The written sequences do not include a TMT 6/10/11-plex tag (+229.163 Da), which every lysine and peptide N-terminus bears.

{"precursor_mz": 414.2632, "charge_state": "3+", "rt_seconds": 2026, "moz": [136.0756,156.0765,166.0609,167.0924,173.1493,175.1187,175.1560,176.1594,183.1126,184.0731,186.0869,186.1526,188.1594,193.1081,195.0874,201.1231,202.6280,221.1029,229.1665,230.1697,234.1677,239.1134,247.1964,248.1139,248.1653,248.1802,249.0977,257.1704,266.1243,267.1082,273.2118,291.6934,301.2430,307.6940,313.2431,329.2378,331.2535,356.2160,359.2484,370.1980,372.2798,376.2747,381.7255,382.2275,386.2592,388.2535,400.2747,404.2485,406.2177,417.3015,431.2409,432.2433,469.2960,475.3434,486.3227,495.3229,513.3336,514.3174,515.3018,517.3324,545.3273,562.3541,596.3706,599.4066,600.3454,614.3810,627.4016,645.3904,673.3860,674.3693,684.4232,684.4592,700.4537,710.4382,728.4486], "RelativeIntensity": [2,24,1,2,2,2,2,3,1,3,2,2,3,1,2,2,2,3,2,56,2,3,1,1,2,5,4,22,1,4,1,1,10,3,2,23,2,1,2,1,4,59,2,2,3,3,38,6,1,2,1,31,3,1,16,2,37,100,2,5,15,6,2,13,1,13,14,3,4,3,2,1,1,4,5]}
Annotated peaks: y1 +K (376.2747); y2 +H (513.3336); y2++ (257.1704); y3 +T (614.3810); y3++ (307.6940); b1 +V (329.2378); b2 +A (400.2747); b3 +N (514.3174); b4 +I (627.4016); b5 +T (728.4486); y1-NH3 (359.2484); y2-H2O (495.3229); y3-H2O (596.3706); b5-H2O (710.4382); a1 (301.2430); a2 (372.2798); a3 (486.3227); a4 (599.4066); a5 (700.4537); internal AN (186.0869); internal TH-H2O (221.1029); internal TH (239.1134); whole tag (230.1697)
Candidate: VANITHK
Estimated confidence: fair
Lower-ranked matches: VANLTHK (speculative)
I/L variants: identical fragment masses.

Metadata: Sampled organism(s): Drosophila melanogaster. Protease: trypsin. Instrument: Orbitrap Fusion, HCD.